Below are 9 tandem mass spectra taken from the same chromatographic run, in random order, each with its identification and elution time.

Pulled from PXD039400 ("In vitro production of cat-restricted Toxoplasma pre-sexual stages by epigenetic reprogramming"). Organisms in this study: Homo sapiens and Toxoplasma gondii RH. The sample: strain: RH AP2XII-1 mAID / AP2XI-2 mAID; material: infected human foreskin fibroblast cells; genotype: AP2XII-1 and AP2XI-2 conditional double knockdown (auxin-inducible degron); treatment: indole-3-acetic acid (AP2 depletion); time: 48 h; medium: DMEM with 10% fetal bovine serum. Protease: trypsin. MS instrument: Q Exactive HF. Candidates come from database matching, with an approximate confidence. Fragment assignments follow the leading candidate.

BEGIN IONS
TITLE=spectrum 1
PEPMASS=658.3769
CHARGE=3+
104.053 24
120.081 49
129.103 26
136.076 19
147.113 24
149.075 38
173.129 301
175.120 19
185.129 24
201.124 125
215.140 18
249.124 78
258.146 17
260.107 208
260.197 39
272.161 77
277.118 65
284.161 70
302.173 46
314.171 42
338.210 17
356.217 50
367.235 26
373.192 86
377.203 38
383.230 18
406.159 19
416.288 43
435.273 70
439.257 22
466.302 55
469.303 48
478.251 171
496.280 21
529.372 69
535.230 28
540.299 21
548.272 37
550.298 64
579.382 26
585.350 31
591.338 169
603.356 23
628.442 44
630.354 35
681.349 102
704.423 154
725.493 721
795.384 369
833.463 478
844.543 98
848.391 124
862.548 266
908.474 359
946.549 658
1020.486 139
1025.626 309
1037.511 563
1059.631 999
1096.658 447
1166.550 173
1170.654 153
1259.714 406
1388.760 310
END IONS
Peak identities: 725.493 y7; 1096.658 y10; 1259.714 y11; 1388.760 y12; 1025.626 y9; 173.129 a2; 862.548 y8; 201.124 b2; 272.161 int TVA; 284.161 b3-18; 529.372 y5; 466.302 int PVIGV; 302.173 b3; 628.442 y6; 416.288 y4; 314.171 int ALE; 260.197 y2; 630.354 y11^2+; 535.230 int YAYH; 129.103 y1-18; 367.235 int PVIG; 147.113 y1; 136.076 Y immonium; 383.230 b4-18
Rank 1: TVTVALEYAYHPVIGVIK - 99%
Probable second peptide in the scan: FEELNMDLFR (2+), giving 175.120 y1; 277.118 b2; 406.159 b3; 435.273 y3; 550.298 y4; 795.384 y6; 1037.511 y8; 1166.550 y9
Retention time: 201.8 min

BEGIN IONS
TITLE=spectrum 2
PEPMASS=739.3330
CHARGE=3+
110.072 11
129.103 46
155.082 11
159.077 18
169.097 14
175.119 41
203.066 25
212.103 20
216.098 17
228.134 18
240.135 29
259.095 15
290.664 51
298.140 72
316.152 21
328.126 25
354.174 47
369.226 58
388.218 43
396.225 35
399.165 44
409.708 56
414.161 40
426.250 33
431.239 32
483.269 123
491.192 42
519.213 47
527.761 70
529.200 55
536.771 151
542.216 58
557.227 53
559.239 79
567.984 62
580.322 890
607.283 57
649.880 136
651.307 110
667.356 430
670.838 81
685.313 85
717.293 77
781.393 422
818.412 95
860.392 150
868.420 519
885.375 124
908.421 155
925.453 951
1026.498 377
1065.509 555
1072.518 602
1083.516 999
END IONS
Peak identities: 1083.516 y12; 925.453 y10; 580.322 y6; 1065.509 y12-18; 868.420 y9; 667.356 y7; 781.393 y8; 1026.498 y11; 908.421 y10-17; 483.269 y5; 559.239 b5; 298.140 b3-18; 369.226 y3; 542.216 b5-17; 290.664 y6^2+; 175.119 y1; 426.250 y4; 203.066 b2; 316.152 b3; 212.103 int PGG; 228.134 int IN; 159.077 int AS; 216.098 int SGA; 155.082 int PG
Rank 1: DSINESGASGGSAGTGSNSPGGPPR - 99%
Retention time: 45.2 min

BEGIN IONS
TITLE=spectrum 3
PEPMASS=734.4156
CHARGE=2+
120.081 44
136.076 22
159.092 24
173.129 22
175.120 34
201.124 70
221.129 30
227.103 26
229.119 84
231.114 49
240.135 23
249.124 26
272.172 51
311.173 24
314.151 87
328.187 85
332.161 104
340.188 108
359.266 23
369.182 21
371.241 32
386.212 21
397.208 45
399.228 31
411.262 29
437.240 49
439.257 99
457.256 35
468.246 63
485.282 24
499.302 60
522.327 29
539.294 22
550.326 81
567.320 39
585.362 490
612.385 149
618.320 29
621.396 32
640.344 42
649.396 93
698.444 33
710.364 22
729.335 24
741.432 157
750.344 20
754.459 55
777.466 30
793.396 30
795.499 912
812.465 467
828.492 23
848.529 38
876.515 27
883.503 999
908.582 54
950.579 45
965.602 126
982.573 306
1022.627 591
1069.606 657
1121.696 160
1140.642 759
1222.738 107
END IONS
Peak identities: 883.503 y8; 1140.642 y11; 1069.606 y10; 812.465 y7; 982.573 y9; 741.432 y6; 612.385 y5; 328.187 b3; 229.119 b2; 201.124 a2; 468.246 b5-18; 499.302 y4; 272.172 y2; 567.320 b6-18; 175.120 y1; 371.241 y3; 399.228 b4
Rank 1: DLVASVAAELQVPR - 99%
Retention time: 230.0 min

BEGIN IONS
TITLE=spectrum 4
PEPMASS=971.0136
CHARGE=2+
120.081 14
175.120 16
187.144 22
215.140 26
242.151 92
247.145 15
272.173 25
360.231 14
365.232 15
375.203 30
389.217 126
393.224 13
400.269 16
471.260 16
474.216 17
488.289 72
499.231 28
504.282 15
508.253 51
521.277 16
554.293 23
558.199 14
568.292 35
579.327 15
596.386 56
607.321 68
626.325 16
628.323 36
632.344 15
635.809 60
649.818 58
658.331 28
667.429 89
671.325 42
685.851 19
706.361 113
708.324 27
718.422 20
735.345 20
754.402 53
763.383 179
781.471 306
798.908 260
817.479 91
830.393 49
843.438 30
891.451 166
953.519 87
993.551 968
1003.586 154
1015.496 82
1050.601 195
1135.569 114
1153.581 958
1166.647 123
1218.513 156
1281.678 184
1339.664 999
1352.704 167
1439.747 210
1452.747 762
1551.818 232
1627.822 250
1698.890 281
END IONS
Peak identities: 1627.822 y15; 1439.747 y13; 1281.678 y11; 1352.704 y12; 1003.586 y9; 1166.647 y10; 817.479 y7; 215.140 b2; 187.144 a2; 718.422 y6; 175.120 y1; 632.344 y11-18^2+; 504.282 y4
Rank 1: TLVSTSADYSVVTLDLTR - 99%
Probable second peptide in the scan: IQFVLWC(+57.02)PDNAPVKPR (2+), giving 242.151 b2; 272.173 y2; 389.217 b3; 400.269 y3; 488.289 b4; 667.429 y6; 781.471 y7; 993.551 y9; 1153.581 y10; 1339.664 y11; 1452.747 y12; 1551.818 y13; 1698.890 y14
Retention time: 190.0 min

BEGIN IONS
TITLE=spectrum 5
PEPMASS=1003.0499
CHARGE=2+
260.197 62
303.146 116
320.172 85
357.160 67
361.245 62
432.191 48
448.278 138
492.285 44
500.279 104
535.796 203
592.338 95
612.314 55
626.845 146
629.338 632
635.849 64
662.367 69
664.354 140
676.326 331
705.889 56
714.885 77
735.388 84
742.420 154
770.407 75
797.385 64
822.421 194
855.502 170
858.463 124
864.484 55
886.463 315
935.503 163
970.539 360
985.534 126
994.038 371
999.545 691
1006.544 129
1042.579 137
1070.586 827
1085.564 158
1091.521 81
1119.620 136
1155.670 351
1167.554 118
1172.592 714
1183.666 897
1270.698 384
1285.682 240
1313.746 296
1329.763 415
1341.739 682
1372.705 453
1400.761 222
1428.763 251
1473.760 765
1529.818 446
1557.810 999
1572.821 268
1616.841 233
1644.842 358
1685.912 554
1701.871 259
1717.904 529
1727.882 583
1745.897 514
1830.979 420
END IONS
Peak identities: 1557.810 b14; 1183.666 b10; 1070.586 b9; 999.545 b8; 1341.739 b12; 1727.882 b16-18; 1685.912 y16; 1717.904 a16; 1745.897 b16; 1529.818 a14; 1329.763 y13; 1270.698 b11; 994.038 precursor-18^2+; 1644.842 b15; 1155.670 a10; 676.326 b5; 886.463 b7; 1313.746 a12; 1428.763 b13; 1616.841 a15; 535.796 b9^2+; 822.421 y8; 935.503 y9; 626.845 b11-18^2+; 664.354 y6; 448.278 y4; 1119.620 y11; 1006.544 y10; 858.463 a7; 303.146 b2-17; 592.338 b10^2+; 320.172 b2; 735.388 y7; 714.885 b13^2+; 770.407 b14-18^2+; 662.367 b12-18^2+; 357.160 int PMQ; 635.849 b11^2+; 361.245 y3; 260.197 y2; 705.889 b13-18^2+
Rank 1: YRPMQPILALSASESTIK - 99%
Probable second peptide in the scan: GVQM(+15.99)VTSLSDDLLPSVNGR (2+), giving 432.191 b4; 629.338 y6; 742.420 y7; 855.502 y8; 970.539 y9; 1085.564 y10; 1172.592 y11; 1285.682 y12; 1372.705 y13; 1473.760 y14; 1572.821 y15
Retention time: 167.3 min

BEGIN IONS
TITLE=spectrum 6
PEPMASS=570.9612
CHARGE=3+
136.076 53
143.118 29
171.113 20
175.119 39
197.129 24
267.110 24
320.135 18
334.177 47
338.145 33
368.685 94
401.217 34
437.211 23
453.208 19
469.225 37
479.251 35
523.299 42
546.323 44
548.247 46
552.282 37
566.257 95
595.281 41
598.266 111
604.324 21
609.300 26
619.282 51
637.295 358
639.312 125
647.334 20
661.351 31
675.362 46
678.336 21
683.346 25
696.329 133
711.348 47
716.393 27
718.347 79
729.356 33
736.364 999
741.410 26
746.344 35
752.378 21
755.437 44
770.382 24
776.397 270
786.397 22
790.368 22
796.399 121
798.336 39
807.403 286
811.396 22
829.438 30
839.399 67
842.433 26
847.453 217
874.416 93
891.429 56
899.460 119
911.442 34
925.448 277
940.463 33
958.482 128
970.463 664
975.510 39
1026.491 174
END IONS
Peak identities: 736.364 b7; 637.295 b6; 847.453 y8; 958.482 y9-17; 566.257 b5; 368.685 b7^2+; 718.347 b7-18; 619.282 b6-18; 675.362 y6; 548.247 b5-18; 546.323 y5; 975.510 y9; 479.251 y9-18^2+; 338.145 b3; 829.438 y8-18; 143.118 int AV-28; 609.300 a6; 267.110 b2; 437.211 b4; 171.113 int AV; 320.135 b3-18
Rank 1: EHAVEAVQATENSVVK - 99%
Retention time: 56.0 min

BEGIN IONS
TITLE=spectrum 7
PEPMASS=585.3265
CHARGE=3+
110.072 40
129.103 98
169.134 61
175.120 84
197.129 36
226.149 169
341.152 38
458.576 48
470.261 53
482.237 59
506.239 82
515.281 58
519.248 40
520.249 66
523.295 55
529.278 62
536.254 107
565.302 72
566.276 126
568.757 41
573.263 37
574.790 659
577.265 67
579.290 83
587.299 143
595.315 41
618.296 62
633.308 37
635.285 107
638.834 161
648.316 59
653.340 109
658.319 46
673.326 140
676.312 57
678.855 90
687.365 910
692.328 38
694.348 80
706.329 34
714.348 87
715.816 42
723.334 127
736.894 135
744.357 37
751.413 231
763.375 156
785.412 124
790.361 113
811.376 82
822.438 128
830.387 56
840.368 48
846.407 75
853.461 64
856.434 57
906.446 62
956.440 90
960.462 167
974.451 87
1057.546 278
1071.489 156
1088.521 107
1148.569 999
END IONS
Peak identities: 1148.569 y9; 687.365 y11^2+; 574.790 y9^2+; 638.834 y10^2+; 736.894 y12^2+; 822.438 y6; 566.276 y9-17^2+; 785.412 y13^2+; 678.855 y11-17^2+; 175.120 y1; 694.348 y5; 565.302 y4; 169.134 int PV-28; 197.129 int PV
Rank 1: LAPVPKPNDKEFKDR - 99%
Retention time: 50.2 min

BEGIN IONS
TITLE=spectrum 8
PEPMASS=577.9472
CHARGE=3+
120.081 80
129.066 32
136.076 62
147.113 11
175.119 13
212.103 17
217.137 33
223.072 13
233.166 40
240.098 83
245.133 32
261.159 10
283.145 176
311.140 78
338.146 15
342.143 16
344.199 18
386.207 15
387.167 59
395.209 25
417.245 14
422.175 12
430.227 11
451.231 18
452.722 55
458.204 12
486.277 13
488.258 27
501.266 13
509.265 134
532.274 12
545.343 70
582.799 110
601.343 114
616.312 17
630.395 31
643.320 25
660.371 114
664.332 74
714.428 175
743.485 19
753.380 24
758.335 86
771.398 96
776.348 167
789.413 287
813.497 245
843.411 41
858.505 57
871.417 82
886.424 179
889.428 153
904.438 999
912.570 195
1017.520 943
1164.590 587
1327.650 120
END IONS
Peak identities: 904.438 y7; 1017.520 y8; 1164.590 y9; 789.413 y6; 886.424 y7-18; 283.145 int FY-28; 509.265 y8^2+; 1327.650 y10; 660.371 y5; 582.799 y9^2+; 771.398 y6-18; 240.098 b2-18; 120.081 F immonium; 311.140 int FY; 664.332 y10^2+; 545.343 y4; 136.076 Y immonium; 387.167 b3-18; 452.722 y7^2+; 233.166 int FL-28; 395.209 y6^2+; 386.207 y6-18^2+; 147.113 y1; 261.159 int FL
Rank 1: EQFYFLDEDRLEK - 99%
Probable second peptide in the scan: MLVVLLQANR (2+), giving 175.119 y1; 245.133 b2; 344.199 b3; 488.258 y4; 601.343 y5; 714.428 y6; 813.497 y7; 912.570 y8
Retention time: 144.4 min

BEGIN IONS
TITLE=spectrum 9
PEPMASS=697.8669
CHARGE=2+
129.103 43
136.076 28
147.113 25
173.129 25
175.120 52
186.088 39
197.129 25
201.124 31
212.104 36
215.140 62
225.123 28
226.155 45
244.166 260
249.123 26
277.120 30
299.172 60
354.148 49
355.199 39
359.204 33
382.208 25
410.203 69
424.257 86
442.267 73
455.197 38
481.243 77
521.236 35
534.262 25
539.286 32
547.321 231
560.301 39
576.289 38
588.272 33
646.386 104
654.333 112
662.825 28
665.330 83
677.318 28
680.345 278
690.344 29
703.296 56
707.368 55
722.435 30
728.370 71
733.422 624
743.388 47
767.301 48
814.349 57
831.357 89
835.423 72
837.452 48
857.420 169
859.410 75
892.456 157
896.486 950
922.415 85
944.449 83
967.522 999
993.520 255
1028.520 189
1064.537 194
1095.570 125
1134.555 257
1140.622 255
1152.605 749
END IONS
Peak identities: 967.522 y9; 896.486 y8; 1152.605 y11; 733.422 y7; 547.321 y5; 646.386 y6; 481.243 b5-18; 410.203 b4-18; 215.140 a2; 299.172 int LGQ; 175.120 y1; 186.088 int GQ; 359.204 y3-18; 539.286 y10-18^2+; 225.123 b2-18; 136.076 Y immonium
Rank 1: ELGQAYSVGLTTR - 99%
Retention time: 72.9 min